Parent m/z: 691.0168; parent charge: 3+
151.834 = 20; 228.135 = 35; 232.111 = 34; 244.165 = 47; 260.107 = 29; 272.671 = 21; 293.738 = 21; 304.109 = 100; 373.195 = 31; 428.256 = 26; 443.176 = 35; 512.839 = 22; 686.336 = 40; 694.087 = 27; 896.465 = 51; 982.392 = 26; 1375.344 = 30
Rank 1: C[+57.0215]VLVSNLNSTSPIPETDPK
Reliability: 90%
Calculated mass: 2070.0303 Da
Error: -0.8 ppm
Share of listed intensity explained: 45%
Backbone bonds with an ion: 5 of 18
From protein: Fatty acid synthase (FASN, Q71SP7)
Taxon: Bos taurus
Neutral mass: 2070.029 Da
Explained peaks: 232.11 a2 | 244.17 y2 | 260.11 b2 | 373.20 b3 | 443.18 int(PETD) | 686.34 y6 | 896.47 y8

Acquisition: The analysed material came from Bos taurus. The digestion used trypsin. Acquisition details: instrument Q Exactive HF, fragmentation HCD.